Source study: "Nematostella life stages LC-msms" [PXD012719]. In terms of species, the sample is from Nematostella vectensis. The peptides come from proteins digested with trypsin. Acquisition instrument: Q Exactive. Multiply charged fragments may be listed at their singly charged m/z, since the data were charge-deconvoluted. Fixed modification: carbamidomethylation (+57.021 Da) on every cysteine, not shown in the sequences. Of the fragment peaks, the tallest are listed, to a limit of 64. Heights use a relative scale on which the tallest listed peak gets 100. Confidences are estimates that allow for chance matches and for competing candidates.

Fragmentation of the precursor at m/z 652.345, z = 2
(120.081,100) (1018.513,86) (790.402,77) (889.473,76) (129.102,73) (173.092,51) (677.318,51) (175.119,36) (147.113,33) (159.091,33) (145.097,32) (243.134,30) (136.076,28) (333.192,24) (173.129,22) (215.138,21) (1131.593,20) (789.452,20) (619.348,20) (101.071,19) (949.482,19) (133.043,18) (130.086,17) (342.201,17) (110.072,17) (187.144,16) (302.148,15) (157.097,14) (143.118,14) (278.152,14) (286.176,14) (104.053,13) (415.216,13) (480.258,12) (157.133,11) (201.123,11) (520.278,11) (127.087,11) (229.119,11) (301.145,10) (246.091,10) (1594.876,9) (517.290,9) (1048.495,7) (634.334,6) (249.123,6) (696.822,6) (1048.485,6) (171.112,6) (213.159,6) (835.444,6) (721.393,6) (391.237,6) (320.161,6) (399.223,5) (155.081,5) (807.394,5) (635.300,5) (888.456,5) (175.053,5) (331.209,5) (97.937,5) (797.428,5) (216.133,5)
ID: TAIEVLCWGVR
Confidence: very strong
Calculated monoisotopic mass: 1302.6754 Da | Explained intensity: 43% | Observed mass: 1302.675 Da
Interpreted peaks:
175.119 → y(1)
331.209 → y(3)
517.290 → y(4)
677.318 → y(5)
790.402 → y(6)
889.473 → y(7)
1018.513 → y(8)
1131.593 → y(9)
173.092 → b(2)
286.176 → b(3)
415.216 → b(4)
155.081 → b(2)-H2O
145.097 → a(2)
342.201 → int(IEV)
133.043 → immonium C(cam)
159.091 → immonium W